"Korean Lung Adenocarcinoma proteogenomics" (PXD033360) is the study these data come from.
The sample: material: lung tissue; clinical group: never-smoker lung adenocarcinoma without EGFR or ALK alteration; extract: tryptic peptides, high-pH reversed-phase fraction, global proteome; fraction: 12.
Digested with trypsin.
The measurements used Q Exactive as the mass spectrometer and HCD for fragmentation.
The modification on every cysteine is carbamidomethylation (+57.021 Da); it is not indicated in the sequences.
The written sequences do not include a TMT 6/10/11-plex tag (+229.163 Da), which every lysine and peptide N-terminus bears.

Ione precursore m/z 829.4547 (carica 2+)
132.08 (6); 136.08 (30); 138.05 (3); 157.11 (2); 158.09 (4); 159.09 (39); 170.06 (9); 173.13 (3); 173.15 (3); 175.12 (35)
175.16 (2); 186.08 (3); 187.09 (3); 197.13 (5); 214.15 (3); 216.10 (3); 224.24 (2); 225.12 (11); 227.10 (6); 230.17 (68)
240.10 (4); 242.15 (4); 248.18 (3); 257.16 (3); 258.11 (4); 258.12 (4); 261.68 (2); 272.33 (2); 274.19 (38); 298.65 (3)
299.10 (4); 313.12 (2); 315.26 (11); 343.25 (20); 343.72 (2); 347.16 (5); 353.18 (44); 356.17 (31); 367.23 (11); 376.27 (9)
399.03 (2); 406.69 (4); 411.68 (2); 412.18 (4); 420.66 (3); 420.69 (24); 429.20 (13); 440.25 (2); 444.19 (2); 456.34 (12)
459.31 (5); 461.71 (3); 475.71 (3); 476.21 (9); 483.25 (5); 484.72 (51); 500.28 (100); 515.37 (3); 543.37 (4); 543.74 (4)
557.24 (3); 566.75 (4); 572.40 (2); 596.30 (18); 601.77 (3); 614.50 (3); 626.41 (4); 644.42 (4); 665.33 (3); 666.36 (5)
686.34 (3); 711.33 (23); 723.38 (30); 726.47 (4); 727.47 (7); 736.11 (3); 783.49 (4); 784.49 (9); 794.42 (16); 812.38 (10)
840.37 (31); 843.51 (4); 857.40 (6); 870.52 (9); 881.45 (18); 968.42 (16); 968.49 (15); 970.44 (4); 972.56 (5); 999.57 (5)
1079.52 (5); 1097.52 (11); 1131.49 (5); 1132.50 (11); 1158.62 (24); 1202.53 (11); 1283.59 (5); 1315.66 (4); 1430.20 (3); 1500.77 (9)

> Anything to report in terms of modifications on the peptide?
No, there is none to report.

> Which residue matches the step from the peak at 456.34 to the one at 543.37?
With a residue mass of 87.03, serine (S) matches the gap of 87.03.

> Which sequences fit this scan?
LLSTAQEADPEVR (confidence 99%)

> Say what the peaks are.
y1 175.12, y2 274.19, y4 500.28, y12 1315.66, b1 343.25, b2 456.34, b3 543.37, b4 644.42, b6 843.51, b7 972.56, b9 1158.62, y1-H2O 157.11, y1-NH3 158.09, y2-NH3 257.16, y4-NH3 483.25, y10-H2O 1097.52, b4-H2O 626.41, a1 315.26, a3 515.37, whole tag 230.17

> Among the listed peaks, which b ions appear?
b1, b2, b3, b4, b6, b7 and b9.